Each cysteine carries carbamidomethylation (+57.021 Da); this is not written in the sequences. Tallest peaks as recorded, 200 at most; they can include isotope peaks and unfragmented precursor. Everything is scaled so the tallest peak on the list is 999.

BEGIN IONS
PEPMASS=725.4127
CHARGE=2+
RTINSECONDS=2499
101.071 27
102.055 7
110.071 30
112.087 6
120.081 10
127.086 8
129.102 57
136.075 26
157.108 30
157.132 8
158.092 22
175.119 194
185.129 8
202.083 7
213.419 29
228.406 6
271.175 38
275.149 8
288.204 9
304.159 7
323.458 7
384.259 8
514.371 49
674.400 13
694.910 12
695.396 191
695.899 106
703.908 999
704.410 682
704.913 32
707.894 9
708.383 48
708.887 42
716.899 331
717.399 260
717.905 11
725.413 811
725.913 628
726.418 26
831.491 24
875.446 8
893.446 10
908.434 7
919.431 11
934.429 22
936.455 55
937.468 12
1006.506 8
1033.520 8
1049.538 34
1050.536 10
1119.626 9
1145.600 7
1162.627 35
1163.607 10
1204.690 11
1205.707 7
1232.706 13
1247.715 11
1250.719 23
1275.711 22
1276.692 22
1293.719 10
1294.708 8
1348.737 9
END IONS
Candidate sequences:
  RYQK[Carbamyl]STELLIR (prob. 90%)
Chemical formula: C63H108N20O19; Monoisotopic mass: 1448.8100 Da; Precursor error: +0.6 ppm; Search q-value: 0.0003; Observed mass: 1448.811 Da
Assignments: imm Q = 101.071; imm E = 102.055; imm R-NH3 = 112.087; imm Y = 136.075; y(1)-H2O = 157.108; y(1)-NH3 = 158.092; y(1) = 175.119; y(2)-NH3 = 271.175; y(2) = 288.204; y(3)-NH3 = 384.259; y(4) = 514.371; prec-NH3^2 = 716.899; prec-NH3^2+i = 717.399; prec-NH3^2+2i = 717.905; prec^2 = 725.413; prec^2+i = 725.913; prec^2+2i = 726.418; y(7) = 831.491; b(7)-NH3 = 919.431; b(7) = 936.455; b(8) = 1049.538; b(8)+i = 1050.536; b(9)-NH3 = 1145.600; b(9) = 1162.627; a(10) = 1247.715; b(10) = 1275.711; y(10)-NH3 = 1276.692; y(10) = 1293.719

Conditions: Species of origin: Dreissena polymorpha. The protein sample was treated with trypsin for digestion. Data were collected on Q Exactive.